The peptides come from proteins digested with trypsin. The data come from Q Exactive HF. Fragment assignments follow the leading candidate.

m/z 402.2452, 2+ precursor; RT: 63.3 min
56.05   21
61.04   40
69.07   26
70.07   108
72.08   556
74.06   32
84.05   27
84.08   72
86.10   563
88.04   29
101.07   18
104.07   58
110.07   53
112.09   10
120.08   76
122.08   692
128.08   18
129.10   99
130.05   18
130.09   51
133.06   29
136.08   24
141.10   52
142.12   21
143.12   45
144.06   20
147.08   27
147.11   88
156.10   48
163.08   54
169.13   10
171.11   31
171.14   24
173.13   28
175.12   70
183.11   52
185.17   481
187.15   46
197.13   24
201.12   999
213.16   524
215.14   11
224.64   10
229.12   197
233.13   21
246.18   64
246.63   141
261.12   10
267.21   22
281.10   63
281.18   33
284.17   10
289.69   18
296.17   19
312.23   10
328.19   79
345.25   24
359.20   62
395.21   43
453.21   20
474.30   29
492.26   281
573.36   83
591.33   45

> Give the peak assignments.
175.12: y1 +R
395.21: y3 +YG
492.26: y4 +P
246.63: y4(2+)
591.33: y5 +V
296.17: y5(2+)
213.16: b2 +VL
312.23: b3 +V
185.17: a2
169.13: int(VP-CO)
197.13: int(VP)
233.13: int(PY-CO)
261.12: int(PY)
70.07: Imm-P
72.08: Imm-V
86.10: Imm-L/I
112.09: Imm-R-NH3
136.08: Imm-Y

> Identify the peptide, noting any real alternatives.
VLVPYGR
Match confidence: probable, 90%